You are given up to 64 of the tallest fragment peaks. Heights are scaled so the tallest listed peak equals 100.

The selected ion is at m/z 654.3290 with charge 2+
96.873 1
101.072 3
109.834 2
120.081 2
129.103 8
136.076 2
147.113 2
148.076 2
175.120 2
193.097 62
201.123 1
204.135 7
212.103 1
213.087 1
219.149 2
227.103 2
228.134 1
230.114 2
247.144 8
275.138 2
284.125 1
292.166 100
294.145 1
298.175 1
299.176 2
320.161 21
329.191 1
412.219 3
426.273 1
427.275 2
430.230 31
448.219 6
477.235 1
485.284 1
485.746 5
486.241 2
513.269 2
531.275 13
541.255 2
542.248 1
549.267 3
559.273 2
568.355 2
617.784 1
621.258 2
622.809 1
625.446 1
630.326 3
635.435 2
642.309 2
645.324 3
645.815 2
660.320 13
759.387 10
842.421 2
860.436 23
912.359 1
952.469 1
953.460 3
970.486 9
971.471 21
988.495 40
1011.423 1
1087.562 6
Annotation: 147.11: y(1) +K; 204.14: y(2) +G; 430.23: y(4) +PE; 531.28: y(5) +T; 660.32: y(6) +E; 759.39: y(7) +V; 860.44: y(8) +T; 988.50: y(9) +Q; 1087.56: y(10) +V; 320.16: b(2) +(cam)-YV; 448.22: b(3) +Q; 549.27: b(4) +T; 129.10: y(1)-H2O; 412.22: y(4)-H2O; 513.27: y(5)-H2O; 642.31: y(6)-H2O; 842.42: y(8)-H2O; 970.49: y(9)-H2O; 971.47: y(9)-NH3; 485.75: y(9)-H2O++; 486.24: y(9)-NH3++; 630.33: b(5)-H2O; 193.10: a(1); 292.17: a(2); 645.32: parent-H2O++; 645.82: parent-NH3++; 201.12: int TV; 212.10: int QT-H2O; 227.10: int PE; 228.13: int VQ; 230.11: int QT; 284.13: int PEG; 101.07: imm Q; 136.08: imm Y
Candidates:
- (cam)-YVQTVETPEGK: 80%

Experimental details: Proteolysis was carried out with trypsin. Instrument and fragmentation method: Q Exactive, HCD.